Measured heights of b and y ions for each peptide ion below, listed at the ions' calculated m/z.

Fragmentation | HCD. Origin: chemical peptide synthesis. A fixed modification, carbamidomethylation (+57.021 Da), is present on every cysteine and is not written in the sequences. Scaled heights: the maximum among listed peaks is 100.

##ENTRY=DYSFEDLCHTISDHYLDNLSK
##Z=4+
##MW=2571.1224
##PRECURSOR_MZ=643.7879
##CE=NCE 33
# ProductMz	Rel. Int.	ion
147.11	62.8	y1
234.14	65.1	y2
279.10	95.4	b2
347.23	11.6	y3
366.13	20.9	b3
461.27	41.9	y4
495.26	27.9	y8^2+
576.30	34.9	y5
596.29	30.2	y10^2+
605.96	9.3	y15^3+
652.83	9.3	y11^2+
687.32	34.9	y17^3+
689.38	65.1	y6
703.35	27.9	y12^2+
736.34	53.5	y18^3+
765.35	65.1	y19^3+
771.88	46.5	y13^2+
851.90	46.5	y14^2+
852.45	100.0	y7
908.44	30.2	y15^2+
965.95	58.2	y16^2+
989.51	30.2	y8
1030.47	58.2	y17^2+
1191.56	30.2	y10
1304.65	9.3	y11
1405.70	9.3	y12

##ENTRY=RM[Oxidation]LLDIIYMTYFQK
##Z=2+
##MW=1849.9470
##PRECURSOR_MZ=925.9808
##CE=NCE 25
# ProductMz	Rel. Int.	ion
147.11	39.1	y1
275.17	42.2	y2
422.24	100.0	y3
583.31	25.0	b9^2+
585.30	25.0	y4
633.83	54.7	b10^2+
645.34	92.2	b5
686.35	50.0	y5
852.93	21.9	b13^2+
871.51	50.0	b7
980.45	35.9	y7
1165.61	57.8	b9
1206.62	64.1	y9
1266.66	37.5	b10
1429.72	67.2	b11
1576.79	59.4	b12

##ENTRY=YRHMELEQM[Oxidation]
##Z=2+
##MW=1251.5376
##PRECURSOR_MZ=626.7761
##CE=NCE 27
# ProductMz	Rel. Int.	ion
166.05	55.0	y1
294.11	28.0	y2
320.17	16.0	b2
359.16	10.0	b5^2+
415.70	12.0	b6^2+
423.15	6.0	y3
457.23	11.0	b3
480.22	32.0	b7^2+
536.24	12.0	y4
544.25	42.0	b8^2+
545.24	4.0	y8^2+
588.27	26.0	b4
665.28	3.0	y5
717.31	53.0	b5
796.32	3.0	y6
830.40	54.0	b6
933.38	9.0	y7
959.44	100.0	b7
1087.50	47.0	b8
1089.48	1.0	y8

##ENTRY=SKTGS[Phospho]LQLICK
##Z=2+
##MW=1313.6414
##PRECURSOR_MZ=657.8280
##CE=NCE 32
# ProductMz	Rel. Int.	ion
147.11	24.0	y1
216.13	72.0	b2
307.14	100.0	y2
317.18	17.0	b3
374.20	6.0	b4
420.23	31.0	y3
533.31	19.0	y4
661.37	9.0	y5
774.45	13.0	y6
1099.52	19.0	y9

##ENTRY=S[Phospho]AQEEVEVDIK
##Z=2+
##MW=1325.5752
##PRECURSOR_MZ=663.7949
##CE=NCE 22
# ProductMz	Rel. Int.	ion
147.11	15.0	y1
260.20	25.0	y2
367.10	16.0	b3
375.22	29.0	y3
474.29	16.0	y4
496.14	9.0	b4
544.78	28.0	y9^2+
603.33	31.0	y5
625.19	6.0	b5
702.40	36.0	y6
831.45	45.0	y7
960.49	100.0	y8
1088.55	5.0	y9

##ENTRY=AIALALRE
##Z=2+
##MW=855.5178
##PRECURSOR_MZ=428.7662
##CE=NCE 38
# ProductMz	Rel. Int.	ion
185.13	84.0	b2
256.17	46.0	b3
304.16	7.0	y2
369.25	4.0	b4
417.25	13.0	y3
488.28	52.0	y4
601.37	35.0	y5
672.40	100.0	y6
785.49	2.0	y7

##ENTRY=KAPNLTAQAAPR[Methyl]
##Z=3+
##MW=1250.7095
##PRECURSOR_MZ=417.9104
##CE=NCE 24
# ProductMz	Rel. Int.	ion
179.12	2.0	y3^2+
189.13	11.0	y1
200.14	3.0	b2
278.66	9.0	y5^2+
286.19	27.0	y2
313.19	13.0	b6^2+
314.18	6.0	y6^2+
357.22	41.0	y3
411.24	21.0	b4
412.73	5.0	b8^2+
428.26	100.0	y4
448.25	3.0	b9^2+
524.32	30.0	b5
526.80	2.0	y10^2+
556.32	55.0	y5
625.37	23.0	b6
627.36	42.0	y6
696.40	22.0	b7
728.40	2.0	y7
824.46	11.0	b8
895.50	2.0	b9

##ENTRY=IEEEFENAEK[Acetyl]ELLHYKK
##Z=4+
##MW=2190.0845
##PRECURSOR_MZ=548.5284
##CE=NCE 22
# ProductMz	Rel. Int.	ion
147.11	2.0	y1
243.13	14.0	b2
372.18	8.0	b3
434.25	15.0	y10^3+
465.77	8.0	y7^2+
472.26	24.0	y11^3+
501.22	34.0	b4
515.28	4.0	y12^3+
550.83	62.0	y8^2+
564.30	4.0	y13^3+
615.35	92.0	y9^2+
648.29	33.0	b5
650.87	69.0	y10^2+
707.89	100.0	y11^2+
772.41	11.0	y12^2+
777.33	21.0	b6
845.94	3.0	y13^2+
891.37	16.0	b7

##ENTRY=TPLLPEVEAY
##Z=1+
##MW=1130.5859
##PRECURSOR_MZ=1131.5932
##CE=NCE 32
# ProductMz	Rel. Int.	ion
182.08	3.0	y1
199.11	20.0	b2
253.12	8.0	y2
312.19	100.0	b3
382.16	3.0	y3
425.28	55.0	b4
481.23	7.0	y4
522.33	4.0	b5
610.27	1.0	y5
651.37	14.0	b6
707.32	78.0	y6
750.44	11.0	b7
820.41	10.0	y7
879.48	12.0	b8
950.52	7.0	b9
1030.55	2.0	y9

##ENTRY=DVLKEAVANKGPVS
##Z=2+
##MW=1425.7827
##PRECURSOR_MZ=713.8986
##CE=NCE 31
# ProductMz	Rel. Int.	ion
106.05	3.0	y1
205.12	3.0	y2
215.10	100.0	b2
302.17	41.0	y3
328.19	36.0	b3
359.19	34.0	y4
456.28	12.0	b4
487.29	40.0	y5
534.81	2.0	b10^2+
550.31	89.0	y11^2+
563.32	10.0	b11^2+
585.32	56.0	b5
601.33	36.0	y6
606.85	42.0	y12^2+
611.84	13.0	b12^2+
656.36	55.0	b6
661.38	35.0	b13^2+
672.37	71.0	y7
755.43	36.0	b7
771.44	39.0	y8
826.47	17.0	b8
842.47	56.0	y9
940.51	12.0	b9
971.52	73.0	y10
1068.60	13.0	b10
1099.61	31.0	y11
1125.63	17.0	b11
1212.69	6.0	y12

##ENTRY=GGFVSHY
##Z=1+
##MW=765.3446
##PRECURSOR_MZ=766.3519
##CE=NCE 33
# ProductMz	Rel. Int.	ion
182.08	8.0	y1
262.12	27.0	b3
319.14	100.0	y2
361.19	7.0	b4
406.17	66.0	y3
448.22	7.0	b5
505.24	10.0	y4
585.28	24.0	b6
652.31	3.0	y5

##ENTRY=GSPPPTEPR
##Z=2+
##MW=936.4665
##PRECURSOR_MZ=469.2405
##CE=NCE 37
# ProductMz	Rel. Int.	ion
145.06	3.0	b2
175.12	5.0	y1
242.11	3.0	b3
272.17	23.0	y2
300.16	31.0	y5^2+
348.69	100.0	y6^2+
397.21	18.0	y7^2+
401.21	4.0	y3
502.26	11.0	y4
599.31	75.0	y5
696.37	58.0	y6
793.42	7.0	y7